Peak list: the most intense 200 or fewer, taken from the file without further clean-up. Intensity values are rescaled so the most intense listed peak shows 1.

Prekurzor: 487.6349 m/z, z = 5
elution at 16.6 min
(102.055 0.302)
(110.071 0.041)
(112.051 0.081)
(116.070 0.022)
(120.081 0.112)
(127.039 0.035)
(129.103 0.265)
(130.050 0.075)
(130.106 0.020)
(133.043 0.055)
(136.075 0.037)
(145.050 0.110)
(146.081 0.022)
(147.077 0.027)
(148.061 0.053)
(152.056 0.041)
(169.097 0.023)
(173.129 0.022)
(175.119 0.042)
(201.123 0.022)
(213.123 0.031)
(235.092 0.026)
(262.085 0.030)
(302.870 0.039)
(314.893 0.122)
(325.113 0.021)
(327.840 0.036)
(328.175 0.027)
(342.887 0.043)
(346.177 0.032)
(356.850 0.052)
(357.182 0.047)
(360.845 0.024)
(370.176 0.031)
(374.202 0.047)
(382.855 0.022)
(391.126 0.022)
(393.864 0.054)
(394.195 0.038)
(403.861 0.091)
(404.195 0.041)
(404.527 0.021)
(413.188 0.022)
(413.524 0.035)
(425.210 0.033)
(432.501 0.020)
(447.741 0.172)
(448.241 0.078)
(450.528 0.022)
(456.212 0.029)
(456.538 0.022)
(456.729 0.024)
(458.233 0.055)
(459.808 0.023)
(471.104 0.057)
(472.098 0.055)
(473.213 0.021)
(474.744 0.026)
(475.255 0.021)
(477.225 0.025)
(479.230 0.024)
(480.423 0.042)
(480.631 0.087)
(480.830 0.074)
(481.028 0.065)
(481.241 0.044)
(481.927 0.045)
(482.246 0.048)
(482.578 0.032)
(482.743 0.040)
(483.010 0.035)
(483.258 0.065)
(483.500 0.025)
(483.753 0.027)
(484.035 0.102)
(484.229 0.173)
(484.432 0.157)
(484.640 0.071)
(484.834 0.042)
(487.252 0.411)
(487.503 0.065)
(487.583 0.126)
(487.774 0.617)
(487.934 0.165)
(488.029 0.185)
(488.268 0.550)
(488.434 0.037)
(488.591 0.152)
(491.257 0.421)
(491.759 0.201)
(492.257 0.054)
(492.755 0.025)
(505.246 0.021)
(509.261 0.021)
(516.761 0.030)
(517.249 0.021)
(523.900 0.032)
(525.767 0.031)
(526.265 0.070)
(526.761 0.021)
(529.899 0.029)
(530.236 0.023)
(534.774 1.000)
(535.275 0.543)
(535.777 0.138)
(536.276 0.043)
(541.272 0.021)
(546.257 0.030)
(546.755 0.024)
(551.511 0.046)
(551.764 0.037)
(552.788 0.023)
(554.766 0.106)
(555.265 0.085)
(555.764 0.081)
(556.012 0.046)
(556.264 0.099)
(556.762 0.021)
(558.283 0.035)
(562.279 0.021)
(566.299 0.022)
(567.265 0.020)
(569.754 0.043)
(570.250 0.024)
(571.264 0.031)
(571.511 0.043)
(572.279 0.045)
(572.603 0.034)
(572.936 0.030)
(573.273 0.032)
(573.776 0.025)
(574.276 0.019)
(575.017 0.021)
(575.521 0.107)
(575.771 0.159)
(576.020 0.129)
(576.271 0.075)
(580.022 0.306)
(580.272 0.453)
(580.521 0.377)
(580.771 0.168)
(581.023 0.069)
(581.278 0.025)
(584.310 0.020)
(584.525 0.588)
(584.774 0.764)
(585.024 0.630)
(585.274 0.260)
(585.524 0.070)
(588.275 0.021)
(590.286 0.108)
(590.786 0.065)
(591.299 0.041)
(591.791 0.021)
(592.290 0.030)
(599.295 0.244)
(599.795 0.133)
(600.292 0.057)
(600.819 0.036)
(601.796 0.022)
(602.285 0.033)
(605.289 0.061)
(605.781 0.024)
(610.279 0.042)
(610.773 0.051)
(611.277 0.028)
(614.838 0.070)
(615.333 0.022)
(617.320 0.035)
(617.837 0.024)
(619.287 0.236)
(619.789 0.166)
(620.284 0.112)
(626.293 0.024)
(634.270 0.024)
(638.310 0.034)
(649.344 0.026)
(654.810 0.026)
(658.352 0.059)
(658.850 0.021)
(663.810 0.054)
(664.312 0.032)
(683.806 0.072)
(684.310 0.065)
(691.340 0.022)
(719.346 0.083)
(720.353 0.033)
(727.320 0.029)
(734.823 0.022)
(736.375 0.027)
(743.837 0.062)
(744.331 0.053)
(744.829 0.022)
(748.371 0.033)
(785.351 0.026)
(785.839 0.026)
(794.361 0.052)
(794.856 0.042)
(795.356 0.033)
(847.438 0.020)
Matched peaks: y1 +R 175.12, y5 2+ 374.20, y6 2+ +F 447.74, y7 2+ +S 491.26, y7 3+ 327.84, y8 2+ +S 534.77, y8 3+ 356.85, y9 2+ +E 599.30, y10 2+ +E 663.81, y11 2+ +C[Carbamidomethyl] 743.84, y12 2+ +T 794.36, y12 3+ 529.90, y13 3+ +K 572.60, b4 458.23, b5 +N 572.28, b6 +F 719.35, b7 +K 847.44, b8 2+ +T 474.74, b9 2+ +C[Carbamidomethyl] 554.77, b9 3+ 370.18, b10 2+ +E 619.29, b10 3+ 413.19, b11 2+ +E 683.81, b11 3+ 456.21, b12 2+ +S 727.32, y7-H2O 2+ 482.25, y8-H2O 2+ 525.77, y8-NH3 2+ 526.27, y9-H2O 2+ 590.29, y10-H2O 2+ 654.81, y11-H2O 2+ 734.82, y12-H2O 2+ 785.35, y12-NH3 2+ 785.84, b9-NH3 2+ 546.26, b10-H2O 2+ 610.28, b10-NH3 2+ 610.77, precursor-H2O 5+ 484.04, precursor-NH3 5+ 484.23, internal-TC[Carbamidomethyl]E 391.13, internal-DRSN 473.21, imm. E 102.06, imm. F 120.08, imm. C(cam) 133.04, y7 3+ isotope 328.18, y8 3+ isotope 357.18, y6 2+ isotope 448.24, y7-H2O 2+ isotope 482.74, precursor-NH3 5+ isotope 484.43, y7 2+ isotope 491.76, y7 2+ 2nd isotope 492.26, y7 2+ 3rd isotope 492.76, y8-NH3 2+ isotope 526.76, y12 3+ isotope 530.24, y8 2+ isotope 535.28, y8 2+ 2nd isotope 535.78, y8 2+ 3rd isotope 536.28, b9-NH3 2+ isotope 546.76, b9 2+ isotope 555.27, b9 2+ 2nd isotope 555.76, b9 2+ 3rd isotope 556.26, y13 3+ isotope 572.94, y13 3+ 2nd isotope 573.27, y9-H2O 2+ isotope 590.79, y9 2+ isotope 599.80, y9 2+ 2nd isotope 600.29, b10-NH3 2+ isotope 611.28, b10 2+ isotope 619.79, y10 2+ isotope 664.31, b11 2+ isotope 684.31, b6 isotope 720.35
Suggested sequence: VDRSNFKTC[Carbamidomethyl]EESSFC[Carbamidomethyl]KRQR (confidence 0.99)
Chemical formula: C99H160N34O34S2; Error: +4.2 ppm; Explained intensity: 38%; Cleavages seen: 12 of 18; From protein: Neutral alpha-glucosidase AB (GANAB, Q14697); Residues: 33-51; Species: Homo sapiens; Observed mass: 2433.138 Da

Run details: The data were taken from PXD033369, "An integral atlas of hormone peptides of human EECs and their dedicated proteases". Taxonomy: Homo sapiens. Experimental condition: genotype: wild type. Digestion protocol: none (no protease). The data come from Orbitrap Exploris 480.